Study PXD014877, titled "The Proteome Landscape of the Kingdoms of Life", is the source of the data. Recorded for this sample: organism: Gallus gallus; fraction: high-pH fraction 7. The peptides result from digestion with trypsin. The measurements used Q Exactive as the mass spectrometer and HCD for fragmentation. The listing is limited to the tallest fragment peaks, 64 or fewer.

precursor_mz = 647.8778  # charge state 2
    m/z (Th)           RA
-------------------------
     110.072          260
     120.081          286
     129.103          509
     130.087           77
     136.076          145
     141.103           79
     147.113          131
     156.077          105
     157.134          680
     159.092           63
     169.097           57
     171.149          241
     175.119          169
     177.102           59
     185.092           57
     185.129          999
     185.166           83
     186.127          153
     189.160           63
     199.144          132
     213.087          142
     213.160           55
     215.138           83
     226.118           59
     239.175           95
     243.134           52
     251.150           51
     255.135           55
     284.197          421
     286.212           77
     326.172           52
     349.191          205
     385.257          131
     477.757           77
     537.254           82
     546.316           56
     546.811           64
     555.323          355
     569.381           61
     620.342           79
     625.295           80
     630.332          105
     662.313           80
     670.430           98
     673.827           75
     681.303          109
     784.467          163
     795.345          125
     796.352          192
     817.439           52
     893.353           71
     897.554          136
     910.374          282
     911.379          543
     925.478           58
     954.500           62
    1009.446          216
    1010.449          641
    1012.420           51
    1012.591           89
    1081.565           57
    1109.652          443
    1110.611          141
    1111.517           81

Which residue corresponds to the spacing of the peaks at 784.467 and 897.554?
Gap 113.087: leucine or isoleucine (L/I), residue mass 113.084.

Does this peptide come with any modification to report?
No reportable modification.

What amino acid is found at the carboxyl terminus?
It is arginine (R).

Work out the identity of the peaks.
  175.119 y1 +R
  385.257 y3 +PI
  569.381 y5 +AL
  670.430 y6 +T
  784.467 y7 +N
  897.554 y8 +L
  1012.591 y9 +D
  1109.652 y10 +P
  555.323 y10²⁺
  186.127 b2 +GK
  546.316 y10-H2O²⁺
  546.811 y10-NH3²⁺
  169.097 b2-NH3

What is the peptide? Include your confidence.
GKPDLNTALPIR, probability 99%